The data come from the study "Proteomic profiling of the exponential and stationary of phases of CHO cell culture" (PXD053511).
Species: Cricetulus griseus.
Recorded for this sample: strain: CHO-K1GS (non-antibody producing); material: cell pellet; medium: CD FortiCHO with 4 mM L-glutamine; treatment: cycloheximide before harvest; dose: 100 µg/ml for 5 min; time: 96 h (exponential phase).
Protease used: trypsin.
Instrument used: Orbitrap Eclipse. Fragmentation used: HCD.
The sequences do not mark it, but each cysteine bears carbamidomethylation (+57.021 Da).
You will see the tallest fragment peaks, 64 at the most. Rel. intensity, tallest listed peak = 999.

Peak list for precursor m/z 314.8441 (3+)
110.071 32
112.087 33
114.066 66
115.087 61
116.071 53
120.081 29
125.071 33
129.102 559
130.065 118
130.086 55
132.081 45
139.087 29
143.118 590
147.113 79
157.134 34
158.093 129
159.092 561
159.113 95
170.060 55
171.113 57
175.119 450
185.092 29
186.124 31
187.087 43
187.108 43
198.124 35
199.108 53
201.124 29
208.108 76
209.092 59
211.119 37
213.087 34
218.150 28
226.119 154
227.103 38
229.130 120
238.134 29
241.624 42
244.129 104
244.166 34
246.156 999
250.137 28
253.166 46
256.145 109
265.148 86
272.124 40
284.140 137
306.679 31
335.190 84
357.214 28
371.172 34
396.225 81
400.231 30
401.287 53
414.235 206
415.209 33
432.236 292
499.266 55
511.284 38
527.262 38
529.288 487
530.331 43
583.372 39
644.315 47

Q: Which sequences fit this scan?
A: GLKDPWAR - 0.99

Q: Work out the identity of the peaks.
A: 175.119 = y1 +R | 246.156 = y2 +A | 432.236 = y3 +W | 529.288 = y4 +P | 265.148 = y4 2+ | 644.315 = y5 +D | 171.113 = b2 +GL | 414.235 = b4 +KD | 511.284 = b5 +P | 256.145 = b5 2+ | 158.093 = y1-NH3 | 229.130 = y2-NH3 | 415.209 = y3-NH3 | 208.108 = y3-NH3 2+ | 396.225 = b4-H2O | 199.108 = b4-NH3 2+ | 143.118 = a2 | 185.092 = internal DP-CO | 213.087 = internal DP | 244.129 = internal KD | 284.140 = internal PW | 357.214 = internal LKD | 527.262 = internal KDPW | 112.087 = imm(R-NH3) | 159.092 = imm(W)

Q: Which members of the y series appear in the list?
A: y1, y2, y3, y4 and y5.